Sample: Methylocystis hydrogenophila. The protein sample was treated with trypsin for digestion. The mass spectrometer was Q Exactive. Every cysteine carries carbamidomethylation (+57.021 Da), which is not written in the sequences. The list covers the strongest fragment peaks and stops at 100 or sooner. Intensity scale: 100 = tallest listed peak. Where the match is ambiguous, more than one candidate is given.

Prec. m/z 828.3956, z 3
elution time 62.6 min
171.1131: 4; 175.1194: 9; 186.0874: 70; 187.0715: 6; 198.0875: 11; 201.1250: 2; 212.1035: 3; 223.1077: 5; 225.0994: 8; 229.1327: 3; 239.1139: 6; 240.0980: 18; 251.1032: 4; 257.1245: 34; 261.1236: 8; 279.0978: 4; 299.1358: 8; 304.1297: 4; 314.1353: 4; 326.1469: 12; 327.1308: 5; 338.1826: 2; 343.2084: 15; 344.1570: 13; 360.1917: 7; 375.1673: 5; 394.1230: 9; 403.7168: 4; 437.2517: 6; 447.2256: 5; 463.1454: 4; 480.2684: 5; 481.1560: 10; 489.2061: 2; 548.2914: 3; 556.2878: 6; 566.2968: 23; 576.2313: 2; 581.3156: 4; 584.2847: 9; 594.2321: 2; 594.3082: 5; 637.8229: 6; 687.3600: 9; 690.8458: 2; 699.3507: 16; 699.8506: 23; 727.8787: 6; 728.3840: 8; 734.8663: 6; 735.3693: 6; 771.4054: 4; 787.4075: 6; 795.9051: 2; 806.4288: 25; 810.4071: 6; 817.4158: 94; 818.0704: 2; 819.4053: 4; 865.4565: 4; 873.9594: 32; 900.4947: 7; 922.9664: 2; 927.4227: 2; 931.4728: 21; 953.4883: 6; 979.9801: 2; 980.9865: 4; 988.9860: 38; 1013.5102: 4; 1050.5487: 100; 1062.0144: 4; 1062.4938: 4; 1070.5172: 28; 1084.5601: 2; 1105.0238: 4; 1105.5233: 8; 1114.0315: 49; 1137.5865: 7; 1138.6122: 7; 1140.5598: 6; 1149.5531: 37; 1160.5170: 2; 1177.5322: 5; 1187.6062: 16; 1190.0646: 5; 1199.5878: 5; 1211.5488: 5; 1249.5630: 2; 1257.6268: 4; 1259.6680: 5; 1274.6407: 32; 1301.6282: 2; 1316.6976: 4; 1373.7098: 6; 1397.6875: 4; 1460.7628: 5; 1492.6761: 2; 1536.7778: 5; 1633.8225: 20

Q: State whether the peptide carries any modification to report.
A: None.

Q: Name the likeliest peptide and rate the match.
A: NAASYDDLPYVSHPFPQTHPAR [99%]

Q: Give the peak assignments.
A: {"y1": 175.12, "y3": 343.21, "y4": 480.27, "y5": 581.32, "y7": 806.43, "y7^2+": 403.72, "y8": 953.49, "y9": 1050.55, "y10": 1187.61, "y10^2+": 594.31, "y11": 1274.64, "y11^2+": 637.82, "y12": 1373.71, "y12^2+": 687.36, "y13": 1536.78, "y14": 1633.82, "y14^2+": 817.42, "y15^2+": 873.96, "y16^2+": 931.47, "y17^2+": 988.99, "y18^2+": 1070.52, "y19^2+": 1114.03, "y20^2+": 1149.55, "b2": 186.09, "b3": 257.12, "b4": 344.16, "y16-NH3^2+": 922.97, "y17-H2O^2+": 979.98, "y19-H2O^2+": 1105.02, "y19-NH3^2+": 1105.52, "b3-H2O": 239.11, "b3-NH3": 240.10, "b4-H2O": 326.15, "b4-NH3": 327.13, "b5-H2O": 489.21, "a3": 229.13, "int SY-CO": 223.11, "int SH": 225.10, "int SY": 251.10, "int PY": 261.12, "int YD": 279.10, "int PYV": 360.19, "int YDD": 394.12, "int PYVS": 447.23, "int SYDD": 481.16, "int PYVSH": 584.28}

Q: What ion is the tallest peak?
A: You are looking at y9 at m/z 1050.5487, which corresponds to the last 9 residues (PFPQTHPAR), charge 1+.